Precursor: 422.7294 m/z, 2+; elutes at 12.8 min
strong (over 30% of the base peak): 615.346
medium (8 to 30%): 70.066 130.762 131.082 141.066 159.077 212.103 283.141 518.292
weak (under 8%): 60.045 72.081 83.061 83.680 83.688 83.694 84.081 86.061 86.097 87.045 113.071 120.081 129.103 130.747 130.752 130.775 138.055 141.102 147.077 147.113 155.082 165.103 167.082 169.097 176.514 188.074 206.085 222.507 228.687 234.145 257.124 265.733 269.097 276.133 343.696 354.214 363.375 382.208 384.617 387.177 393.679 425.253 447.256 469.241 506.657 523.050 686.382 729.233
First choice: ASAPANVSK
Confidence: high
Modified residues: none
Calculated mass: 843.4450 Da
Matched intensity: 74%
Bonds covered: 6 of 8
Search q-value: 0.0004
Protein: RalBP1-associated Eps domain-containing protein 1 (REPS1, Q96D71)
Location: 683-691
Precursor neutral mass: 843.444 Da
Order not fixed by the main ion series: A1-S2, N6-V7
Peaks accounted for:
60.045,immonium S
70.066,immonium P
72.081,immonium V
84.081,immonium K-NH3
129.103,y1-H2O+
131.082,a2+
141.066,b2-H2O+
141.102,AP-CO internal
147.113,y1+
159.077,b2+
169.097,AP internal
212.103,b3-H2O+
234.145,y2+
283.141,PAN internal
343.696,y7++
382.208,PANV internal
447.256,y4+
469.241,PANVS internal
518.292,y5+
615.346,y6+
686.382,y7+

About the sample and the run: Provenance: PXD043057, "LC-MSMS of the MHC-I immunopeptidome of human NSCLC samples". Organism: Homo sapiens. Experimental condition: material: lung tumor tissue; clinical group: non-small cell lung carcinoma; extract: MHC class I immunoprecipitation (W6/32), eluted peptides. Which protease was used? None; the peptides were measured undigested. Measurements were performed with orbitrap as the instrument.